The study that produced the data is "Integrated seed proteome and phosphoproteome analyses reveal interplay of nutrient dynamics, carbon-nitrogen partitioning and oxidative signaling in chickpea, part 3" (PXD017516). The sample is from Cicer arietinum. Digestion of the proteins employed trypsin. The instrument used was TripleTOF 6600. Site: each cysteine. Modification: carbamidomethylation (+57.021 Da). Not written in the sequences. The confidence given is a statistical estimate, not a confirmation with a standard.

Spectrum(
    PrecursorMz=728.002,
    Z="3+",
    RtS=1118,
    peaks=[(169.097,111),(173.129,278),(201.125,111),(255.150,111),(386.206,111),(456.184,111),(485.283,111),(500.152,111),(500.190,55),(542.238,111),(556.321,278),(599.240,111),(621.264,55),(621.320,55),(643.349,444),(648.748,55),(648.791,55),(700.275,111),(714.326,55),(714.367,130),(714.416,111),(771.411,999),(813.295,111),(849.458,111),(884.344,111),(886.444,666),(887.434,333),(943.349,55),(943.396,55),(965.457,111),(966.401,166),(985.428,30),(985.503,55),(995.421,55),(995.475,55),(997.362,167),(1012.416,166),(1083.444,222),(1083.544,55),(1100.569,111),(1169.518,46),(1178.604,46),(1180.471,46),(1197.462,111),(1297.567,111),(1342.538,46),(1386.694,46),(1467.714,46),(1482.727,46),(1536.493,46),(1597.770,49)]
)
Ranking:
- TVSCHDPSQANVDGASAVNPR	firm
Share of listed intensity explained: 63%; Bond coverage: 12 of 20; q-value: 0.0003; Observed mass: 2180.984 Da; Order not fixed by the main ion series: T1-V2, S3-H5, P7-S8, G14-A15, V18-R21
Labelled peaks:
173.129: a2+
201.125: b2+
255.150: y2-NH3+
386.206: y8++
485.283: y4+
500.152: int(SCHD)
542.238: b10++
556.321: y5+
599.240: b11++
643.349: y6+
648.791: b12++
700.275: b6+
771.411: y8+
884.344: b8+
886.444: y9+
985.503: y10+
995.421: b20-H2O++
1012.416: b9+
1083.444: b10+
1180.471: b11-NH3+
1482.727: y15+
1597.770: y16+